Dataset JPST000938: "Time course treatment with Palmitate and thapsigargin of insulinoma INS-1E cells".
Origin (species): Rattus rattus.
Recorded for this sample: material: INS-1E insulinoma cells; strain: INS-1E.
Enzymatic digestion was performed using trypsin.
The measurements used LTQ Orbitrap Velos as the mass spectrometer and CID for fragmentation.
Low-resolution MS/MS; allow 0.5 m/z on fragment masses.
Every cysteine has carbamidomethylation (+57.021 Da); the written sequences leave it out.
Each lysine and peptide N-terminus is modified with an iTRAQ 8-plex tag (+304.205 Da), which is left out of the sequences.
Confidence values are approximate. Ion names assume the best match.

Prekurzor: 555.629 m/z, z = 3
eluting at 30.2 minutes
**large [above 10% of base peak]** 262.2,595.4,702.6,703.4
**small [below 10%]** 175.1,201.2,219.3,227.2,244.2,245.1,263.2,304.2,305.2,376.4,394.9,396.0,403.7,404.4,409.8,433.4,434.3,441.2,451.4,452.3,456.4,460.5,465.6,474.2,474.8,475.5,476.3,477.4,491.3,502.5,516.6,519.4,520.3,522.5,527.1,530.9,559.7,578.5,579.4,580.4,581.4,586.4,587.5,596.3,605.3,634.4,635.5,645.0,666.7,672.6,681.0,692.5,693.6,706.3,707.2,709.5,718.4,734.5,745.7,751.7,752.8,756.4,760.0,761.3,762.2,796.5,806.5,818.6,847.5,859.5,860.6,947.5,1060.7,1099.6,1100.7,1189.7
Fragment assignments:
702.6 b9++
262.2 y2
595.4 b7++
474.2 b5++
645.0 b8++
530.9 b6++
476.3 y4
404.4 b1
605.3 y5
718.4 y6
245.1 y2-NH3
175.1 y1
409.8 b4++
477.4 y4 isotope
Possible identities:
  VREEEIEVDSR - 0.99
Molecular formula: C62[13C]7H117N20[15N]O26 | Share of listed intensity explained: 61% | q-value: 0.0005 | Neutral mass: 1663.865 Da